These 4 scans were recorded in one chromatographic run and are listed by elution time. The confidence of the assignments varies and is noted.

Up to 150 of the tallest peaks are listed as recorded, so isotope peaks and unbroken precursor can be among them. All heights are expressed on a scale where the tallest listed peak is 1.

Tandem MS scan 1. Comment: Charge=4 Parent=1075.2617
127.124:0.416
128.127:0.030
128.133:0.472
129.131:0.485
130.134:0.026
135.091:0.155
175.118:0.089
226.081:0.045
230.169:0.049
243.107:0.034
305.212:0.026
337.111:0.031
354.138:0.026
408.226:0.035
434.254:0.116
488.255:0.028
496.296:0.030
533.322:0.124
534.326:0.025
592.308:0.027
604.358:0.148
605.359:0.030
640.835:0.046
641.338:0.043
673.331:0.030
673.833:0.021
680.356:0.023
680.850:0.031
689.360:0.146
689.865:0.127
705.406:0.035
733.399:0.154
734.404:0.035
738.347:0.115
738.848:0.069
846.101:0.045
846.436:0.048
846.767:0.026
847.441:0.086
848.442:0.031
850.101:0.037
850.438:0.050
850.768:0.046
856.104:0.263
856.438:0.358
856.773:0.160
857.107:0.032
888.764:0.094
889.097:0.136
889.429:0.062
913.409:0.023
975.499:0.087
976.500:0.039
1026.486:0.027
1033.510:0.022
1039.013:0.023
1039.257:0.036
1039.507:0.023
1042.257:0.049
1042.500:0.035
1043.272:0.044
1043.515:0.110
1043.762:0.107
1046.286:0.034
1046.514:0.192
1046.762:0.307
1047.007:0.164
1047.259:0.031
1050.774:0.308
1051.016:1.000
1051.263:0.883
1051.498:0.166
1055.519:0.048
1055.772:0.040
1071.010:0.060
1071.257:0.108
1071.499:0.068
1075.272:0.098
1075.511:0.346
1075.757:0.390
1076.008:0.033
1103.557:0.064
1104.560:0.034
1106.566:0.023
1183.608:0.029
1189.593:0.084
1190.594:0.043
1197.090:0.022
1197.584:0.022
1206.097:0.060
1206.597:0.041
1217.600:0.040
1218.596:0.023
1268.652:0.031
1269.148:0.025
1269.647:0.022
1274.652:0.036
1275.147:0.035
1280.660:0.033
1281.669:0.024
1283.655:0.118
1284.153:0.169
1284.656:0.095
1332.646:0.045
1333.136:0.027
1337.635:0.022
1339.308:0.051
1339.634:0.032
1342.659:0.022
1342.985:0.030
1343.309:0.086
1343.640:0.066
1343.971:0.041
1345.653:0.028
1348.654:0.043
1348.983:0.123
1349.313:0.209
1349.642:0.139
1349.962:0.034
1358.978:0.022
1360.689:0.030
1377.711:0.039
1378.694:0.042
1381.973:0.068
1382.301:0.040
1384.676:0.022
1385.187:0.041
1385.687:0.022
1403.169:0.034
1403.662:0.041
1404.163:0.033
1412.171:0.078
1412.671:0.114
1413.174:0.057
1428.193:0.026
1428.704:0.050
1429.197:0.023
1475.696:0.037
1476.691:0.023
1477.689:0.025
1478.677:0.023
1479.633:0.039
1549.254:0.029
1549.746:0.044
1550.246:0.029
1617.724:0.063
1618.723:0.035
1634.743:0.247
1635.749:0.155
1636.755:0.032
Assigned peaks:
175.118: y1 +R
913.409: y7
1475.696: y13
738.347: y13^2
1332.646: y21^2
888.764: y21^3
434.254: b1 +[TMTpro]-E
533.322: b2 +V
604.358: b3 +A
733.399: b4 +E
847.441: b5 +N
975.499: b6 +Q
1103.557: b7 +Q
1217.600: b8 +N
1345.653: b9 +Q
1634.743: b12 +SSD
1412.171: b20^2
408.226: y7-98^2
1183.608: y11-98
592.308: y11-98^2
1280.660: y12-98
640.835: y12-98^2
1377.711: y13-98
689.360: y13-98^2
1283.655: y21-98^2
1384.676: y23-98^2
1428.193: y24-98^2
1617.724: b12-17
1403.169: b20-18^2
705.406: a4
1050.774: prec-98^4
1071.010: prec-17^4
305.212: intact tag
127.124: reporter ion
128.127: reporter ion
128.133: reporter ion
129.131: reporter ion
130.134: reporter ion
534.326: b2 isotope
605.359: b3 isotope
641.338: y12-98^2 isotope
689.865: y13-98^2 isotope
734.404: b4 isotope
738.848: y13^2 isotope
848.442: b5 isotope
889.097: y21^3 isotope
889.429: y21^3 2nd isotope
976.500: b6 isotope
1051.016: prec-98^4 isotope
1051.263: prec-98^4 2nd isotope
1071.257: prec-17^4 isotope
1071.499: prec-17^4 2nd isotope
1104.560: b7 isotope
1218.596: b8 isotope
1281.669: y12-98 isotope
1284.153: y21-98^2 isotope
1284.656: y21-98^2 2nd isotope
1385.187: y23-98^2 isotope
1385.687: y23-98^2 2nd isotope
1403.662: b20-18^2 isotope
1404.163: b20-18^2 2nd isotope
1412.671: b20^2 isotope
1413.174: b20^2 2nd isotope
1428.704: y24-98^2 isotope
1429.197: y24-98^2 2nd isotope
1476.691: y13 isotope
1477.689: y13 2nd isotope
1618.723: b12-17 isotope
1635.749: b12 isotope
1636.755: b12 2nd isotope
ID: [TMTpro]-EVAENQQNQSSDPEEEK[TMTpro]GSQPPPAAES[Phospho]QSSLRR
Assignment confidence: 35%
Close rivals: [TMTpro]-EVAENQQNQSSDPEEEK[TMTpro]GSQPPPAAESQSS[Phospho]LRR [35%]; [TMTpro]-EVAENQQNQSSDPEEEK[TMTpro]GSQPPPAAESQS[Phospho]SLRR [30%]

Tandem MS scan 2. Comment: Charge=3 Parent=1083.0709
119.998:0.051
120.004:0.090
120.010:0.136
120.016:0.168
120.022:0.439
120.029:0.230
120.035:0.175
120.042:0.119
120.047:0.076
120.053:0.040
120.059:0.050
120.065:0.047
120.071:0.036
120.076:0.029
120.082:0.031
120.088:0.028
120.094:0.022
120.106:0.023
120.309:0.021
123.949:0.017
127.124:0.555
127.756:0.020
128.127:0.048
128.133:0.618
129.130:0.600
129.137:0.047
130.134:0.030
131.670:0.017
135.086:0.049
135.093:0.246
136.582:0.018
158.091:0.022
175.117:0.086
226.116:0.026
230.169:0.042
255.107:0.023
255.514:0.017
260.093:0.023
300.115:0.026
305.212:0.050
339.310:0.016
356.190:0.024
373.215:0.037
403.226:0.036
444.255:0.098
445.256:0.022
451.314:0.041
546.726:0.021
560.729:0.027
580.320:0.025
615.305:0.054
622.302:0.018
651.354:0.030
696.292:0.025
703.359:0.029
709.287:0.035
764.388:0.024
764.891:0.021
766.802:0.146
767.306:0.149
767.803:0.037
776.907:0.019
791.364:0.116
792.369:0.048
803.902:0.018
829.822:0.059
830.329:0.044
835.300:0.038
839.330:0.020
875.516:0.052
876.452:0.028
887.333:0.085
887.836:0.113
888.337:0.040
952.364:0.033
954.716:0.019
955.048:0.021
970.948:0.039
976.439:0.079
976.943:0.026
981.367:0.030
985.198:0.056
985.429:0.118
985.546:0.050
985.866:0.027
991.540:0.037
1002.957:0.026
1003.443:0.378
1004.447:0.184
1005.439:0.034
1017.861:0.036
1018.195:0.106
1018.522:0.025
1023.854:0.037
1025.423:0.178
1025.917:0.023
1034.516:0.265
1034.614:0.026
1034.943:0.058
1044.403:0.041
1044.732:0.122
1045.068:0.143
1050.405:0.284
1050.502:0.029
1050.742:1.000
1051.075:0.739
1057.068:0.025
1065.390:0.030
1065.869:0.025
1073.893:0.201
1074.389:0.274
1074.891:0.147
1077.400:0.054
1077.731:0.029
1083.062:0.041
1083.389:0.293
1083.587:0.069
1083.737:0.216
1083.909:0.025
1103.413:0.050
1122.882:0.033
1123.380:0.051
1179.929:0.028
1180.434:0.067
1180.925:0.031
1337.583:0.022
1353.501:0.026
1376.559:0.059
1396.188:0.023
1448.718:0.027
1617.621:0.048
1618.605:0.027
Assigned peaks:
175.117: y1 +R
373.215: y3 +PT
444.255: y4 +A
791.364: y7 +SME
1003.443: y9 +PD
1376.559: y12 +EED
835.300: b6
560.729: b8^2 +ER
709.287: b11^2 +PAE
766.802: b12^2 +D
1122.882: b18^2
158.091: y1-17
356.190: y3-17
985.429: y9-18
1617.621: y15-98
1103.413: b8-17
829.822: b14-98^2
887.333: b15-98^2
1073.893: b18-98^2
1179.929: b20-98^2
1353.501: b23-98^2
1050.405: prec-98^3
1077.400: prec-17^3
1083.062: prec^3
300.115: int PDS
127.124: reporter ion
128.127: reporter ion
128.133: reporter ion
129.130: reporter ion
129.137: reporter ion
130.134: reporter ion
445.256: y4 isotope
767.306: b12^2 isotope
767.803: b12^2 2nd isotope
792.369: y7 isotope
830.329: b14-98^2 isotope
887.836: b15-98^2 isotope
888.337: b15-98^2 2nd isotope
1004.447: y9 isotope
1050.742: prec-98^3 isotope
1051.075: prec-98^3 2nd isotope
1074.389: b18-98^2 isotope
1074.891: b18-98^2 2nd isotope
1077.731: prec-17^3 isotope
1123.380: b18^2 isotope
1180.434: b20-98^2 isotope
1180.925: b20-98^2 2nd isotope
ID: [Acetyl]-MDRTC[Carbamidomethyl]EERPAEDGS[Phospho]DEEDPDSMEAPTR
Assignment confidence: 90%

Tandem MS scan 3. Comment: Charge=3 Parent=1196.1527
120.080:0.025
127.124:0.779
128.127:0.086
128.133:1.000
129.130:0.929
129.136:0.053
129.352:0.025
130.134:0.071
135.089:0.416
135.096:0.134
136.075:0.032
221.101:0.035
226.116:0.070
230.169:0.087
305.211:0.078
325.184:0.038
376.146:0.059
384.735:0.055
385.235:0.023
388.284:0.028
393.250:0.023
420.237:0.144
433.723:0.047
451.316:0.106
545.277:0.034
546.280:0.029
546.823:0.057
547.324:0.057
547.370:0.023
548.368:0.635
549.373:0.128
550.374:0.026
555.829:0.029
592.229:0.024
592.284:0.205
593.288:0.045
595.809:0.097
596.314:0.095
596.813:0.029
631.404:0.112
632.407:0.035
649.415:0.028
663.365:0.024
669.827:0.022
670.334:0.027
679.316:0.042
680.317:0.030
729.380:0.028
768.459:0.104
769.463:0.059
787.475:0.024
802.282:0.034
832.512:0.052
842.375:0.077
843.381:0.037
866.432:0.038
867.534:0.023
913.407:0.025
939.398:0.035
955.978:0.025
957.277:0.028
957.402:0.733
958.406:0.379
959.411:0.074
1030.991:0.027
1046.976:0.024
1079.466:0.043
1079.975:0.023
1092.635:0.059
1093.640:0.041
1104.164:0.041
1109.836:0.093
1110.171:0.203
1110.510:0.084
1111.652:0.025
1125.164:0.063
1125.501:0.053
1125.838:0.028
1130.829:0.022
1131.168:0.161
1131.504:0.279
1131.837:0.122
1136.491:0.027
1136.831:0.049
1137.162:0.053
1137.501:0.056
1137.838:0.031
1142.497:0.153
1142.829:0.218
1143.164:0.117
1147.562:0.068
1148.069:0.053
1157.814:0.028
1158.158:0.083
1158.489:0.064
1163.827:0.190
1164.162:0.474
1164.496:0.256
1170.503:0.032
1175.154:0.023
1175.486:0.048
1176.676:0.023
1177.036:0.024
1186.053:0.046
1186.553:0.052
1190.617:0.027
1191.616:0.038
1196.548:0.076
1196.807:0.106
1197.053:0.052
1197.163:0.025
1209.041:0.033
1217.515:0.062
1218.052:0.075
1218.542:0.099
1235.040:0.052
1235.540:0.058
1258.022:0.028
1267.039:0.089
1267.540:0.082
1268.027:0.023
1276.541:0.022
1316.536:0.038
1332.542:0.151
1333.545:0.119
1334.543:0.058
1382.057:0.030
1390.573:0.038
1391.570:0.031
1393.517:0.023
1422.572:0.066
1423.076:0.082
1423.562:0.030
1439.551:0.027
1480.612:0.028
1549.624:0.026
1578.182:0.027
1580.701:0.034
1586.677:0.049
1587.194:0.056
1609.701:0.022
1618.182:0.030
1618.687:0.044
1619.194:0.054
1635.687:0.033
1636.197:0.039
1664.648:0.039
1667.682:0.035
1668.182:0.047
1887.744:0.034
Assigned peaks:
451.316: y1 +K[TMTpro]
548.368: y2 +P
729.380: y3 +T[Phospho]
866.432: y4 +H
433.723: y4^2
1190.617: y7 +PQV
595.809: y7^2
913.407: y12^2
420.237: b1 +[TMTpro]-D
592.284: b3 +GD
679.316: b4 +S
842.375: b5 +Y
957.402: b6 +D
1217.515: b8 +PY
1332.542: b9 +D
631.404: y3-98
768.459: y4-98
384.735: y4-98^2
867.534: y5-98
1092.635: y7-98
546.823: y7-98^2
1136.491: y16-98^2
939.398: b6-18
226.116: int PQ
325.184: int PQV
376.146: int YDP
120.080: immonium F
136.075: immonium Y
305.211: intact tag
127.124: reporter ion
128.127: reporter ion
128.133: reporter ion
129.130: reporter ion
129.136: reporter ion
130.134: reporter ion
385.235: y4-98^2 isotope
547.324: y7-98^2 isotope
549.373: y2 isotope
550.374: y2 2nd isotope
593.288: b3 isotope
596.314: y7^2 isotope
596.813: y7^2 2nd isotope
632.407: y3-98 isotope
680.317: b4 isotope
769.463: y4-98 isotope
843.381: b5 isotope
958.406: b6 isotope
959.411: b6 2nd isotope
1093.640: y7-98 isotope
1191.616: y7 isotope
1333.545: b9 isotope
1334.543: b9 2nd isotope
ID: [TMTpro]-DGDSYDPYDFS[Phospho]DTEEEM[Oxidation]PQVHT[Phospho]PK[TMTpro]
Assignment confidence: 80%
Close rivals: [TMTpro]-DGDSYDPYDFSDT[Phospho]EEEM[Oxidation]PQVHT[Phospho]PK[TMTpro] [15%]

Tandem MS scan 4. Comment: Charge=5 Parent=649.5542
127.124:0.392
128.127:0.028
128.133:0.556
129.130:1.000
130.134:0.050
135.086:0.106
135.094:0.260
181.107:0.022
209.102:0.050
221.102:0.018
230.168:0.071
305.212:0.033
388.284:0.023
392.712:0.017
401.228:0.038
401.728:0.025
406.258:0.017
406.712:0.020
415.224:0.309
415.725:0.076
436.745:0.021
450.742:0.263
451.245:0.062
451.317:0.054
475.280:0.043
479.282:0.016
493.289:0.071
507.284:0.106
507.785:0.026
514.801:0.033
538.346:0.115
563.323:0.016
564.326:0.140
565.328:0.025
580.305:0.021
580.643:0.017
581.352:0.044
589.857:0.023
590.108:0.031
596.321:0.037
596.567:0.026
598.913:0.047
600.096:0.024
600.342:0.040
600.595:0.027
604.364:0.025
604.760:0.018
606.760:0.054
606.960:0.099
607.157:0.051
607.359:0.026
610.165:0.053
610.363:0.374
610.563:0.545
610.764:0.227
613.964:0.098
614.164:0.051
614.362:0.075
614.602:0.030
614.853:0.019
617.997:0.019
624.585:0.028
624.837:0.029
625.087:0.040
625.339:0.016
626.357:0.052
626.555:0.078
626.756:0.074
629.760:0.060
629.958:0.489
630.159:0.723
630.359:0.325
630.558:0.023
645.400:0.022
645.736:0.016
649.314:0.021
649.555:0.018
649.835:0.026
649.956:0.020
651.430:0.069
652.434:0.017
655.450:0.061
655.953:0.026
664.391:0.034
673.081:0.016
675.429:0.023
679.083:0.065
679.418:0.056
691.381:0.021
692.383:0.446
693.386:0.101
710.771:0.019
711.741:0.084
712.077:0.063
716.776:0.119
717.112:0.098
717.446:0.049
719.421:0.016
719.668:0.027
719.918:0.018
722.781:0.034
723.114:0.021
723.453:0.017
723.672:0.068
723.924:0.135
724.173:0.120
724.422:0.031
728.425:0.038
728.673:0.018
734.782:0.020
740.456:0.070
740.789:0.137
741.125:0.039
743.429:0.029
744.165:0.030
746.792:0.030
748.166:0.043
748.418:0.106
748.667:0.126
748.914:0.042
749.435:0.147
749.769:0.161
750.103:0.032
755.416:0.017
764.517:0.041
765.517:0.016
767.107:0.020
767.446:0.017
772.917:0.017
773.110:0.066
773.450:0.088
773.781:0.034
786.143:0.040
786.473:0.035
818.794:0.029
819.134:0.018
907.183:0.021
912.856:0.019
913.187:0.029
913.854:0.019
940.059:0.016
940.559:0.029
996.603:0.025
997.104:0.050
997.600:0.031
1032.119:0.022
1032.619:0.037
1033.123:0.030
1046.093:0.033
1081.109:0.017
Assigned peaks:
451.317: y1 +K[TMTpro]
538.346: y2 +S
651.430: y3 +L
764.517: y4 +I
598.913: y5^2 +K[TMTpro]
655.450: y6^2 +L
406.258: b1 +[TMTpro]-T
493.289: b2 +S
564.326: b3 +A
692.383: b4 +Q
415.224: b5^2 +H
450.742: b6^2 +A
507.284: b7^2 +L
475.280: b2-18
406.712: b5-17^2
664.391: a4
629.958: prec-98^5
649.555: prec^5
305.212: intact tag
127.124: reporter ion
128.127: reporter ion
128.133: reporter ion
129.130: reporter ion
130.134: reporter ion
415.725: b5^2 isotope
451.245: b6^2 isotope
507.785: b7^2 isotope
565.328: b3 isotope
630.159: prec-98^5 isotope
630.359: prec-98^5 2nd isotope
630.558: prec-98^5 3rd isotope
652.434: y3 isotope
655.953: y6^2 isotope
693.386: b4 isotope
765.517: y4 isotope
ID: [TMTpro]-TSAQHALTS[Phospho]VSRGSS[Phospho]LK[TMTpro]ILSK[TMTpro]
Assignment confidence: 15%
Close rivals: [TMTpro]-TSAQHALTSVS[Phospho]RGSS[Phospho]LK[TMTpro]ILSK[TMTpro] [15%]; [TMTpro]-TSAQHALTS[Phospho]VS[Phospho]RGSSLK[TMTpro]ILSK[TMTpro] [10%]; [TMTpro]-TSAQHALTSVSRGS[Phospho]S[Phospho]LK[TMTpro]ILSK[TMTpro] [10%]; other [50%]

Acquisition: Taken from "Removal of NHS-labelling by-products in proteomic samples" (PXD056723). Organisms in this study: Homo sapiens and Bos taurus. The study develops a post-labelling treatment to reverse over-labelling of serine, threonine and tyrosine residues by NHS-ester isobaric (TMT) reagents, aiming to improve identification and quantitation. A BSA/casein digest was treated with methanol, ammonium hydroxide, hydroxylamine or methylamine, and TMTpro-labelled Expi293 human cell peptides were quenched with Tris, hydroxylamine or methylamine, then pooled and phospho-enriched to test compatibility with phosphopeptides. Sample conditions: strain: Expi293; material: cell line tryptic peptides; treatment: pooled quench conditions; extract: phosphopeptide enriched (Zr IMAC); pooled channels: Tris, hydroxylamine, methylamine quench. The protein sample was treated with trypsin for digestion. The instrument in this experiment was Orbitrap Ascend; ions were fragmented by HCD.